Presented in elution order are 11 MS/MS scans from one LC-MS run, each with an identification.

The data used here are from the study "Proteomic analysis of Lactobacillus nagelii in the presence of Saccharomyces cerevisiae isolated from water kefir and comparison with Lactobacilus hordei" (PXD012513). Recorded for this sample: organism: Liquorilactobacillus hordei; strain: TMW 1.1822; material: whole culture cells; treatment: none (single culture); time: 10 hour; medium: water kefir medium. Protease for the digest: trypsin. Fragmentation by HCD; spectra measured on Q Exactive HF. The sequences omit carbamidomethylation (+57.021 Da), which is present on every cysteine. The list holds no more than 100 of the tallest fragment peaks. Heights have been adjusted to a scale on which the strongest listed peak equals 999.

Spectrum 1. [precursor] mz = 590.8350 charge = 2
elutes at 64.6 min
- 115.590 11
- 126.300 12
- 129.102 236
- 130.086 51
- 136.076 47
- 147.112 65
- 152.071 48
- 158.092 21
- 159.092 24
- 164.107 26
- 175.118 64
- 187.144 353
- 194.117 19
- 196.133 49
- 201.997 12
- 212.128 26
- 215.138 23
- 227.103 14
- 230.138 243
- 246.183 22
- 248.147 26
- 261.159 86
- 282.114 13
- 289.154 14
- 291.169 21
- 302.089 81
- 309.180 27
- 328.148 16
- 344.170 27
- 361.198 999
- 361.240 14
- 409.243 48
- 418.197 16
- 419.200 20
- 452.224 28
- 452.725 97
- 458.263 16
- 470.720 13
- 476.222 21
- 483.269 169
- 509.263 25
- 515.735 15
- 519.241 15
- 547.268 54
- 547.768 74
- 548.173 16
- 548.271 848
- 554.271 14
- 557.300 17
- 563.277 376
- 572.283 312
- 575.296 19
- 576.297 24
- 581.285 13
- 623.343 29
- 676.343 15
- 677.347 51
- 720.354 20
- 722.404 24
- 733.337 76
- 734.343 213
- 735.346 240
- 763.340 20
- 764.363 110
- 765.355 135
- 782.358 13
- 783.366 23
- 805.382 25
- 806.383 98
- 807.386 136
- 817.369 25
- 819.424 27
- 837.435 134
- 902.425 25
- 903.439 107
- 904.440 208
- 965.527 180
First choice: TIKDVVDYVK picked at isotope +1
Probability correct: 0.95
Modified residues: none | Intensity explained: 21% | Residues whose order the peaks leave open: T1-I2, V6-D7
Fragment matches: 147.11: y1 +K | 246.18: y2 +V | 409.24: y3 +Y | 623.34: y5 +VD | 722.40: y6 +V | 837.44: y7 +D | 965.53: y8 +K | 483.27: y8^2 | 215.14: b2 +TI | 458.26: b4 +KD | 129.10: y1-H2O | 130.09: y1-NH3 | 819.42: y7-H2O | 187.14: a2 | 136.08: immonium Y

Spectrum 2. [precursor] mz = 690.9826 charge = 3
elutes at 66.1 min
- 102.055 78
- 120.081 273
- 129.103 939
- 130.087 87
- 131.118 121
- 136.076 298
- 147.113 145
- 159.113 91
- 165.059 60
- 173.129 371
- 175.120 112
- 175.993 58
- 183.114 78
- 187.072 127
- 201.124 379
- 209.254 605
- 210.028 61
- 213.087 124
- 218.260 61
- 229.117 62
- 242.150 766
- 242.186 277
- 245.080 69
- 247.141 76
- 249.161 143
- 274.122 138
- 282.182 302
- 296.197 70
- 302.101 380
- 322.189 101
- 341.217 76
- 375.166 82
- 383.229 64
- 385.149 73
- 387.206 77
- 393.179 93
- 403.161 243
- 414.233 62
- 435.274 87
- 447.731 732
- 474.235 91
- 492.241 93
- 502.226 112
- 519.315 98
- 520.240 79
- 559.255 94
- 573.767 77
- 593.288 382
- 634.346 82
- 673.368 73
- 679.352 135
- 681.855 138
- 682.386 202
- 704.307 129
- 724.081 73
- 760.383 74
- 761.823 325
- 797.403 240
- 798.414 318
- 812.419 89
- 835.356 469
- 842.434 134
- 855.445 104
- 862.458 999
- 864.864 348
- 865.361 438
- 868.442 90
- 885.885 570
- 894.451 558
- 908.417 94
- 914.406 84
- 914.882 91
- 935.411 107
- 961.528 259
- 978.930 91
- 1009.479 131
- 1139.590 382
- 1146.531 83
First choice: LSVTFDTCHTNDAGYNVR picked at isotope +1
Probability correct: 0.99
Modified residues: only the fixed ones | Intensity explained: 26% | Residues whose order the peaks leave open: T7-C8, N11-D12, A13-V17
Fragment matches: 175.12: y1 +R | 679.35: y6 | 908.42: y8 +ND | 1009.48: y9 +T | 1146.53: y10 +H | 573.77: y10^2 | 704.31: y12^2 +TC | 761.82: y13^2 +D | 835.36: y14^2 +F | 885.89: y15^2 +T | 935.41: y16^2 +V | 978.93: y17^2 +S | 201.12: b2 +LS | 183.11: b2-H2O | 282.18: b3-H2O | 383.23: b4-H2O | 173.13: a2 | 120.08: immonium F | 136.08: immonium Y

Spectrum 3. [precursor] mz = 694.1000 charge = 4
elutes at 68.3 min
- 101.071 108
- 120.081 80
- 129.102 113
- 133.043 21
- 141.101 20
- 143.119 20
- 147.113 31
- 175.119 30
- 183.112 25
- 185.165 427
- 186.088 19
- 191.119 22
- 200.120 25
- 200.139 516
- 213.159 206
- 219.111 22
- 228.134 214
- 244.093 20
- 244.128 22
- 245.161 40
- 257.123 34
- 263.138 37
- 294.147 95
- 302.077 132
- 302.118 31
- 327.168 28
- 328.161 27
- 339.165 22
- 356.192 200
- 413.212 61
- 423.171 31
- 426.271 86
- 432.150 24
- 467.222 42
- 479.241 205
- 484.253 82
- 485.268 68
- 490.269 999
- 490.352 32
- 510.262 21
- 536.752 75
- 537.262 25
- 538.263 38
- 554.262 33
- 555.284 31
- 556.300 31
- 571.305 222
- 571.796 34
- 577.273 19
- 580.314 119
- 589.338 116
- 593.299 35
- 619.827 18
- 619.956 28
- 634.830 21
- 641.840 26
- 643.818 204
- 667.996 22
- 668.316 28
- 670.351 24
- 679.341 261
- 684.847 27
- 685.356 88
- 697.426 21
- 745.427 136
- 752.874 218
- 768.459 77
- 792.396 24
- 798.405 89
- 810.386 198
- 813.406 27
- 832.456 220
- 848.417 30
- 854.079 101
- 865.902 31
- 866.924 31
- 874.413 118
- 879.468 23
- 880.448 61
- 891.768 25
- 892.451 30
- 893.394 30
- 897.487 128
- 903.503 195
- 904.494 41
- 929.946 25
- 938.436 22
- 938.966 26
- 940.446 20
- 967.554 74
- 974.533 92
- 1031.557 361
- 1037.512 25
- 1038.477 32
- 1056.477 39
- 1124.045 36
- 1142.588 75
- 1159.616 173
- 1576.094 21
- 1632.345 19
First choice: VLADKGLAEQQDFATIDAAPEERER picked at isotope +1
Probability correct: 0.99
Modified residues: none | Intensity explained: 33% | Residues whose order the peaks leave open: A3-L7, A18-E24
Fragment matches: 175.12: y1 +R | 479.24: y8^2 | 536.75: y9^2 +D | 593.30: y10^2 +I | 643.82: y11^2 +T | 679.34: y12^2 +A | 752.87: y13^2 +F | 810.39: y14^2 +D | 874.41: y15^2 +Q | 938.44: y16^2 +Q | 1038.48: y18^2 +AE | 854.08: y23^3 | 891.77: y24^3 +L | 213.16: b2 +VL | 697.43: b7 | 768.46: b8 +A | 897.49: b9 +E | 634.83: b12^2 +QQD | 571.31: y4-H2O | 940.45: y8-NH3 | 865.90: y15-NH3^2 | 929.95: y16-NH3^2 | 185.17: a2 | 101.07: immonium Q | 120.08: immonium F

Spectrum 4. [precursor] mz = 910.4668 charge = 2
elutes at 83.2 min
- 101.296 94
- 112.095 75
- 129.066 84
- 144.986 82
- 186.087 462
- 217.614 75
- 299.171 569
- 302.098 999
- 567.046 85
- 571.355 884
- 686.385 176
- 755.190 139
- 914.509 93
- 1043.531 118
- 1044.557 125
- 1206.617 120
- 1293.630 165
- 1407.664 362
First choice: GQLLNSYEEVDPSIVR picked at isotope +1
Probability correct: 0.99
Modified residues: none | Intensity explained: 63% | Residues whose order the peaks leave open: G1-Q2, E9-V10, P12-R16
Fragment matches: 571.36: y5 | 686.39: y6 +D | 914.51: y8 +EV | 1043.53: y9 +E | 1206.62: y10 +Y | 1293.63: y11 +S | 1407.66: y12 +N | 186.09: b2 +GQ | 299.17: b3 +L

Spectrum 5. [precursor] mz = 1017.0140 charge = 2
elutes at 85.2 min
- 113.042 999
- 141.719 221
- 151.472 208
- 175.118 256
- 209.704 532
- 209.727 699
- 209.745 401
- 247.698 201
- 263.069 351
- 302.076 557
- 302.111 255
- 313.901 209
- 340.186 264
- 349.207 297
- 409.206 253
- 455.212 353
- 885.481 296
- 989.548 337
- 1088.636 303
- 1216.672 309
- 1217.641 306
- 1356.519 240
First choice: DM[Oxidation]PLEDVQVETPITVTTK picked at isotope +1
Probability correct: 0.90
Modified residues: oxidation on M2 | Intensity explained: 31% | Residues whose order the peaks leave open: D1-M2, P3-V7, Q8-V9, E10-V15, T16-K18
Fragment matches: 349.21: y3 +TTK | 989.55: y9 | 1216.67: y11 +QV | 885.48: y16^2 | 263.07: b2 +DM[Oxidation] | 409.21: b4-CH4SO | 340.19: PLE internal | 455.21: PLED internal

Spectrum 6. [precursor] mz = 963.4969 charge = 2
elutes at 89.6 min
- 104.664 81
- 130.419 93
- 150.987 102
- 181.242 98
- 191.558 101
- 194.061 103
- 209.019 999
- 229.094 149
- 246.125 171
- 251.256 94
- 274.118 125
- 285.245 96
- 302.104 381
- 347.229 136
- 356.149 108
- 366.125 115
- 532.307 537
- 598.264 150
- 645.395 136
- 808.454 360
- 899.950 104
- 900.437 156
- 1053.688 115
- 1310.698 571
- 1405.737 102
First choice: SWNNLSSNTIYIGQSLK picked at isotope +1
Probability correct: 0.90
Modified residues: none | Intensity explained: 45% | Residues whose order the peaks leave open: S1-W2, N3-L5, S6-I10, G13-Q14, S15-K17
Fragment matches: 347.23: y3 +SLK | 532.31: y5 +GQ | 645.40: y6 +I | 808.45: y7 +Y | 1310.70: y12 | 274.12: b2 +SW | 598.26: b5-NH3 | 246.13: a2 | 229.09: NN internal

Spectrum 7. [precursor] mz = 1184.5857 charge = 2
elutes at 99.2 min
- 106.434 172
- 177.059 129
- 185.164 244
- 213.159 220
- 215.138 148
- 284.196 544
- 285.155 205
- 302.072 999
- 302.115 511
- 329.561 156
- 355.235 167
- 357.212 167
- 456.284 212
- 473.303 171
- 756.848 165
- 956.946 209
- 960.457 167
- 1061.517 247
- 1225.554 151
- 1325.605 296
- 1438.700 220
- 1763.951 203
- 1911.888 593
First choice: IVAATPDNFLTYTGEDADALAAK picked at isotope +1
Probability correct: 0.90
Modified residues: none | Intensity explained: 51% | Residues whose order the peaks leave open: I1-V2, P6-F9, T11-Y12, G14-D18, A19-K23
Fragment matches: 473.30: y5 | 960.46: y10 | 1061.52: y11 +T | 1325.61: y13 +TY | 1438.70: y14 +L | 1911.89: y18 | 213.16: b2 +IV | 284.20: b3 +A | 355.24: b4 +A | 456.28: b5 +T | 185.16: a2 | 215.14: LT internal

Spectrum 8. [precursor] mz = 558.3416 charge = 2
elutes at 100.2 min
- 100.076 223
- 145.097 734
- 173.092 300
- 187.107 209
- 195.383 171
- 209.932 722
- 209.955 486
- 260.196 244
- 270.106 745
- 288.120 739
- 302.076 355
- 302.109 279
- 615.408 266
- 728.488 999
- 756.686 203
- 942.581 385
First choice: ATDVILEIIK picked at isotope +1
Probability correct: 0.99
Modified residues: none | Intensity explained: 62% | Residues whose order the peaks leave open: A1-T2, L6-I8, I9-K10
Fragment matches: 260.20: y2 +IK | 615.41: y5 +LEI | 728.49: y6 +I | 942.58: y8 +DV | 173.09: b2 +AT | 288.12: b3 +D | 270.11: b3-H2O | 145.10: a2

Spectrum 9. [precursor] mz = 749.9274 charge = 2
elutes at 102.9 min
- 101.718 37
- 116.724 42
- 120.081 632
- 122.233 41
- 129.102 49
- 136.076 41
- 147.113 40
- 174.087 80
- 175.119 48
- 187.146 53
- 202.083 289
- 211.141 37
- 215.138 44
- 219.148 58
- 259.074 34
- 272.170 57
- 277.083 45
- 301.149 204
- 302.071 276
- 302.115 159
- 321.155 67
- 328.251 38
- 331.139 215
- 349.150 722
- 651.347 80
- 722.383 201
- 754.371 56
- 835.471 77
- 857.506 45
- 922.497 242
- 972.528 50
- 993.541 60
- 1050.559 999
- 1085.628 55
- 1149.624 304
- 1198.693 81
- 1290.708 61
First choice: NSVLLN[Deamidated]GLQEGLLK
Probability correct: 0.90
Modified residues: deamidation on N6 | Intensity explained: 20% | Residues whose order the peaks leave open: N1-S2, G7-L13
Fragment matches: 147.11: y1 +K | 857.51: y8 | 972.53: y9 +N[Deamidated] | 1085.63: y10 +L | 1198.69: y11 +L | 202.08: b2 +NS | 301.15: b3 +V | 129.10: y1-H2O | 922.50: b9-H2O | 174.09: a2

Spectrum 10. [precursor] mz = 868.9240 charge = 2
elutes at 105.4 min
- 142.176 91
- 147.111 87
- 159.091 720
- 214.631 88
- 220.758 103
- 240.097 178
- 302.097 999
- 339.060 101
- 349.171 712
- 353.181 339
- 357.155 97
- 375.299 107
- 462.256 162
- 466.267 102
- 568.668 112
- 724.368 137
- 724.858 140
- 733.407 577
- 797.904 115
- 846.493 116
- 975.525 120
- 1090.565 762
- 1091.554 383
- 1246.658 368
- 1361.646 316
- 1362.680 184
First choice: STWDGVDELGTLISDK picked at isotope +1
Probability correct: 0.99
Modified residues: none | Intensity explained: 52% | Residues whose order the peaks leave open: S1-D4, G5-V6, G10-L12, S14-D15
Fragment matches: 147.11: y1 +K | 349.17: y3 +SD | 462.26: y4 +I | 733.41: y7 +GTL | 846.49: y8 +L | 975.53: y9 +E | 1090.57: y10 +D | 1246.66: y12 +GV | 357.16: b3-H2O | 159.09: immonium W

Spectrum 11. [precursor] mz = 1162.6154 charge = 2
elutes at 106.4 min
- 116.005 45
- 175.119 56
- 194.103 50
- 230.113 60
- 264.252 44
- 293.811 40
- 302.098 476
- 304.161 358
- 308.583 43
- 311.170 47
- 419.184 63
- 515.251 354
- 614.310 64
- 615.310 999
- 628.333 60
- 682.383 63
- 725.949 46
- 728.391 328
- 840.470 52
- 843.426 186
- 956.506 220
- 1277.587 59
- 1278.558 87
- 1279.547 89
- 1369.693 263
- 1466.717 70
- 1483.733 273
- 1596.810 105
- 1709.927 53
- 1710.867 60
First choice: VTQGEVLLNGENILDLPVDER picked at isotope +1
Probability correct: 0.99
Modified residues: none | Intensity explained: 75% | Residues whose order the peaks leave open: V1-E5, G10-I13, P17-V18
Fragment matches: 175.12: y1 +R | 304.16: y2 +E | 419.18: y3 +D | 615.31: y5 +PV | 728.39: y6 +L | 843.43: y7 +D | 956.51: y8 +L | 1369.69: y12 | 1483.73: y13 +N | 1596.81: y14 +L | 1709.93: y15 +L | 515.25: b5 | 614.31: b6 +V | 840.47: b8 +LL | 1466.72: y13-NH3 | 311.17: b3-H2O | 230.11: TQ internal